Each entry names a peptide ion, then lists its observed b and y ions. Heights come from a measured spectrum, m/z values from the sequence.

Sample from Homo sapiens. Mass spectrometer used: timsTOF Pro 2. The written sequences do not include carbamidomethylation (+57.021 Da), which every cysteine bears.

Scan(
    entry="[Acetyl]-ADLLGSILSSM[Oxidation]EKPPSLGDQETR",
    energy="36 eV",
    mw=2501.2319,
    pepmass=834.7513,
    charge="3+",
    peak_mz=np.array([342.166,455.250,512.271,533.268,550.273,599.304,648.295,678.841,705.316,712.388,795.875,825.472,839.391,895.933,912.504,952.475,995.991,1024.502,1081.044,1099.538]),
    h=np.array([100,69,50,46,74,29,46,77,61,22,42,4,33,41,44,52,36,69,55,56]),
    annotation=["b3","b4","b5","y4","y10^2","b6","y5","y12^2","y6","b7","y14^2","b8","y15^2","y16^2","b9","y17^2","y18^2","y19^2","y20^2","y10"]
)

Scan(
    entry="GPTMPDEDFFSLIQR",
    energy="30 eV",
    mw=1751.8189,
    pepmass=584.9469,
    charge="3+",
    peak_mz=np.array([303.178,416.262,616.378,683.836,843.319]),
    h=np.array([99,84,100,67,67]),
    annotation=["y2","y3","y5","y11^2","b8"]
)

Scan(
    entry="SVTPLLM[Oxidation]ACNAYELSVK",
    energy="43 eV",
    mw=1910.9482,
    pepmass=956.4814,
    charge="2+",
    peak_mz=np.array([333.213,446.297,575.340,611.376,758.412,1154.551,1301.586]),
    h=np.array([82,83,65,54,62,35,100]),
    annotation=["y3","y4","y5","b6","b7","y10","y11"]
)

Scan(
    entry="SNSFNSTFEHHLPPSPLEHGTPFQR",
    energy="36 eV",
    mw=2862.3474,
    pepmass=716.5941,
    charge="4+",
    peak_mz=np.array([289.114,421.717,436.183,486.238,547.299,550.226,591.307,637.258,648.346,683.349,701.313,705.368,731.875,842.427,856.947,890.408,925.476,971.469,1011.471,1268.638,1401.618,1462.744]),
    h=np.array([27,32,15,27,25,22,64,24,22,26,28,26,100,38,20,21,17,18,23,15,14,17]),
    annotation=["b3","y7^2","b4","y8^2","y4","b5","y10^2","b6","y5","y12^2","b12^2","y6","y13^2","y7","y15^2","b16^2","y16^2","y8","b18^2","y11","b12","y13"]
)

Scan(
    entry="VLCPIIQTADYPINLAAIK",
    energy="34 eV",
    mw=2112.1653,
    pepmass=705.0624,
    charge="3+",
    peak_mz=np.array([331.234,373.190,420.271,501.803,583.327,629.398,696.411,742.482,822.472,824.470,839.535,1002.598,1117.625]),
    h=np.array([66,44,100,77,37,35,41,27,83,44,51,39,34]),
    annotation=["y3","b3","y8^2","y9^2","b5","y6","b6","y7","y15^2","b7","y8","y9","y10"]
)

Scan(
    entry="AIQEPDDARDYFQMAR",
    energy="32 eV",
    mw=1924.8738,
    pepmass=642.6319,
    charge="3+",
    peak_mz=np.array([377.197,442.230,505.255,579.280,636.793,652.324,742.833,807.354,871.384]),
    h=np.array([97,56,5,89,76,80,97,40,100]),
    annotation=["y3","b4","y4","y9^2","y10^2","y5","y12^2","y13^2","y14^2"]
)

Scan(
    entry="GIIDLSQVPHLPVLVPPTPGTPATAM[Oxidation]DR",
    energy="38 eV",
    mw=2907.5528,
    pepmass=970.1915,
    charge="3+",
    peak_mz=np.array([399.224,664.319,741.938,777.356,791.472,826.467,935.425,1255.675,1327.631]),
    h=np.array([66,100,90,50,65,55,32,57,25]),
    annotation=["b4","y13^2","b14^2","y7","b15^2","b8","y9","y24^2","y13"]
)

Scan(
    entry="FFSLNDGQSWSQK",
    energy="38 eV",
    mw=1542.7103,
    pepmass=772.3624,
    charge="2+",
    peak_mz=np.array([295.144,362.203,382.176,635.315,724.330,763.373,820.395,909.410,935.422,996.442,1049.465,1162.549,1182.521,1249.581]),
    h=np.array([100,58,56,82,42,71,68,57,45,55,69,43,18,55]),
    annotation=["b2","y3","b3","y5","b6","y6","y7","b8","y8","b9","y9","y10","b10","y11"]
)

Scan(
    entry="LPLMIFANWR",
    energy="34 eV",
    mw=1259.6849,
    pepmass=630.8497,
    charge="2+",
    peak_mz=np.array([324.228,361.198,455.269,475.241,546.278,568.353,693.347,715.421,786.458,806.431,937.471,1050.555]),
    h=np.array([64,44,54,48,23,42,100,42,44,54,47,43]),
    annotation=["b3","y2","b4","y3","y4","b5","y5","b6","b7","y6","y7","y8"]
)